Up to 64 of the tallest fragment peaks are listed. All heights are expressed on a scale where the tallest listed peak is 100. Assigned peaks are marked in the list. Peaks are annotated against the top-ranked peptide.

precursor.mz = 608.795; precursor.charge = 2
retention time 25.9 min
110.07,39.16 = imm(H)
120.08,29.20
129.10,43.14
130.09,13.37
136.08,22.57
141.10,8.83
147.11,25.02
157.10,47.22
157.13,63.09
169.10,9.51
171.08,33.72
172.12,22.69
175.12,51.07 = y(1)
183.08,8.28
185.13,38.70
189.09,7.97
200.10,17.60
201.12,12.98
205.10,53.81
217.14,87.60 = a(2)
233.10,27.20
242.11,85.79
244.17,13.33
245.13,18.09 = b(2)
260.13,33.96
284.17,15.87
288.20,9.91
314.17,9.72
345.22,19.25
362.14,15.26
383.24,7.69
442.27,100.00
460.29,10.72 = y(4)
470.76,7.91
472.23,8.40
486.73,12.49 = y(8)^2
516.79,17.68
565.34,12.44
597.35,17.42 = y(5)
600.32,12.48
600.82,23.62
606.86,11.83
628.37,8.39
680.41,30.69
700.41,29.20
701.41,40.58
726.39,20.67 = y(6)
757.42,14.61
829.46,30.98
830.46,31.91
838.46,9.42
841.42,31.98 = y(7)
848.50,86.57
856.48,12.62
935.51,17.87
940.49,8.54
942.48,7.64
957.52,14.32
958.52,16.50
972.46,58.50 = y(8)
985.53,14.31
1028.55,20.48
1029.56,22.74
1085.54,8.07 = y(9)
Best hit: MIMDEHTLAR
Confidence: 0.99
Formula: C50H85N15O16S2 | Theoretical neutral mass: 1215.5740 Da | Explained intensity: 21% | Bonds covered: 7 of 9 | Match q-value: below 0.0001 | Neutral mass: 1215.575 Da | Stretches of unproven order: T7-A9

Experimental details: The digest was prepared with trypsin. How were the ions fragmented? By HCD.